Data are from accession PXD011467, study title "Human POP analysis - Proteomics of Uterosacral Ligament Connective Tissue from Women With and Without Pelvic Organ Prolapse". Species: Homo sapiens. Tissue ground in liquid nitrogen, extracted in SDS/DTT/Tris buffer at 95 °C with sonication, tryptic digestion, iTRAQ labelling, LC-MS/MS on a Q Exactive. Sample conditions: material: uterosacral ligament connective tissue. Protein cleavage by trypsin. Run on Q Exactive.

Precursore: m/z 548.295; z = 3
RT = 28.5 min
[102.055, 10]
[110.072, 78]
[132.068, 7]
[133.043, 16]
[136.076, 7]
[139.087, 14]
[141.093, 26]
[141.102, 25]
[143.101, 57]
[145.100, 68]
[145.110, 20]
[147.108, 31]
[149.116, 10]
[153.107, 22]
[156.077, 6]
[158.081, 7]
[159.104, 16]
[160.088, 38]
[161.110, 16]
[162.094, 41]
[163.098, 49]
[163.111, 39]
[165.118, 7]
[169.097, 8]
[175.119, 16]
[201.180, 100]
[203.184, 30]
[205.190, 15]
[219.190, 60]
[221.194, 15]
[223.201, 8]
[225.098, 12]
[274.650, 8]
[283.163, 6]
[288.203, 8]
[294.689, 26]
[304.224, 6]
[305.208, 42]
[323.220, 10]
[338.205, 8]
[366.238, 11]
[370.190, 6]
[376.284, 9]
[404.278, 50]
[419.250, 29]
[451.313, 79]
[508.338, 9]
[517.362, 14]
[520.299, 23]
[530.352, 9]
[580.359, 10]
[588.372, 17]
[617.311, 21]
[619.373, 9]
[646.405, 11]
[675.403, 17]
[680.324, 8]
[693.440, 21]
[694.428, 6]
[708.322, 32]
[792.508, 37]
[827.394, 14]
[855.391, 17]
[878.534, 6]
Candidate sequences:
  (itraq8)-NEC(cam)FLSHK(itraq8) | 99%
Formula: C58[13C]14H115N19[15N]2O20S | Calculated mass: 1641.8758 Da | Explained intensity: 29% | Bonds covered: 6 of 7 | Protein: Albumin (ALB, P02769) | Organism: Bos taurus | Stretches of unproven order: E2-C3
Peaks accounted for: [(451.313, "y1"), (110.072, "Imm-H"), (305.208, "tag ion"), (708.322, "b3"), (419.250, "b1"), (294.689, "y2(2+)"), (520.299, "a2"), (855.391, "b4"), (675.403, "y3"), (588.372, "y2"), (133.043, "Imm-C(cam)"), (827.394, "a4"), (102.055, "Imm-E"), (338.205, "y3(2+)"), (680.324, "a3")]